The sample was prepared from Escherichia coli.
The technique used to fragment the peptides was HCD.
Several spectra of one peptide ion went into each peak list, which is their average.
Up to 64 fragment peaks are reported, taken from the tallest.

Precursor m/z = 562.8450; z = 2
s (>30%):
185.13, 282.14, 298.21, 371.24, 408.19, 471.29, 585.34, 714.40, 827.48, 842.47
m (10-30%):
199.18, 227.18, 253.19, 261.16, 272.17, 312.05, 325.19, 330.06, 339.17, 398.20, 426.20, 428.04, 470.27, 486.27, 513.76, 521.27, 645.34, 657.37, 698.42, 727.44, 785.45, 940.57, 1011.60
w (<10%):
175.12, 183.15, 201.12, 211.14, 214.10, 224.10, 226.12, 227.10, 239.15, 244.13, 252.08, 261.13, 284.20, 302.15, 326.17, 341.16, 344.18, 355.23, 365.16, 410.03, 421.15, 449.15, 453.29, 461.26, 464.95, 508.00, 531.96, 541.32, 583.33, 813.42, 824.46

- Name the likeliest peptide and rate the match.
  1. IAILGWPINK - very strong, 99%

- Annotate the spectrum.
  471.29,y4
185.13,b2
714.40,y6
827.48,y7
298.21,b3
261.16,y2
940.57,y8
1011.60,y9
657.37,y5
325.19,int(PIN)
341.16,int(GWP)
355.23,int(AILG)
244.13,y2-NH3
284.20,int(ILG)
453.29,y4-H2O

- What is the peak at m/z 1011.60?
  The ion y9 accounts for m/z 1011.60: the last 9 residues (AILGWPINK), charge 1+.

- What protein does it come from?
  Selenide, water dikinase (selD, P16456), residues 103 to 112.

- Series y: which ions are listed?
  y2, y4, y5, y6, y7, y8 and y9.

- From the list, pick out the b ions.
  b2 and b3.